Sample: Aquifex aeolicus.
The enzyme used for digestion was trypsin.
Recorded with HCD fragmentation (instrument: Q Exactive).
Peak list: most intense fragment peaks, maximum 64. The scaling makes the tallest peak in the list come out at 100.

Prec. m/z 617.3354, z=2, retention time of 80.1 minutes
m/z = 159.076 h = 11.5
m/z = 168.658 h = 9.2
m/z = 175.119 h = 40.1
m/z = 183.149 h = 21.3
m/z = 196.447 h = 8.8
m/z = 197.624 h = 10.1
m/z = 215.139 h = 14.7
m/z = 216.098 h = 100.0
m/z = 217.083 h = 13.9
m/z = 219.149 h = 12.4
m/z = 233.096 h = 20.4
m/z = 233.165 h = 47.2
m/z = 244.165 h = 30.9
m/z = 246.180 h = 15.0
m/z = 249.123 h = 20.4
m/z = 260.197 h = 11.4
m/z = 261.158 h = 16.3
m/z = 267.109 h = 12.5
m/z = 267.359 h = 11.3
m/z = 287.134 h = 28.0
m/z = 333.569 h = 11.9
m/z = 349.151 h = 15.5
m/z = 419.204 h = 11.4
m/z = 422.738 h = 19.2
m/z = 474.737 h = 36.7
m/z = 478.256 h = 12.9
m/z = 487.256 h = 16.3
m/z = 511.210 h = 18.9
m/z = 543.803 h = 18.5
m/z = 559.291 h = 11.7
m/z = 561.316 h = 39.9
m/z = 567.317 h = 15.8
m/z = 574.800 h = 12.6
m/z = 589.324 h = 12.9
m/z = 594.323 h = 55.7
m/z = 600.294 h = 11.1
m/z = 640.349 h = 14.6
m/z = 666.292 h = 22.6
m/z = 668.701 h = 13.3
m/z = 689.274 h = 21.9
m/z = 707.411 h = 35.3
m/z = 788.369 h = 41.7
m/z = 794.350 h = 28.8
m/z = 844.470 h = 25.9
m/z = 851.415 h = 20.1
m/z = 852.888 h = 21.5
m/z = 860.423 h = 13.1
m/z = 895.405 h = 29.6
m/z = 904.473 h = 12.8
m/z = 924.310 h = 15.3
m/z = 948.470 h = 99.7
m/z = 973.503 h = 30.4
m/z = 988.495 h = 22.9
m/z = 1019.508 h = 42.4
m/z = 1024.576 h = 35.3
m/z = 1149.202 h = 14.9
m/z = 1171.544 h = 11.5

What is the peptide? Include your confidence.
1) FLEHLGYQVK (prob. 99%)

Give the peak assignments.
233.17 a2, 246.18 y2, 261.16 b2, 349.15 int. GYQ, 422.74 y7^2, 478.26 y8-18^2, 487.26 y8^2, 543.80 y9^2, 594.32 y5, 640.35 b5, 707.41 y6, 844.47 y7, 860.42 b7, 973.50 y8, 988.50 b8

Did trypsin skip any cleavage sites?
None present.

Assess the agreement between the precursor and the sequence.
The m/z calculates to 617.3350, so the error is +0.7 ppm.

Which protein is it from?
Cysteine--tRNA ligase (cysS, O67163), residues 54 to 63.

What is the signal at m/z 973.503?
Ion: y8. m/z: 973.503. Corresponds to the last 8 residues (EHLGYQVK), charge 1+.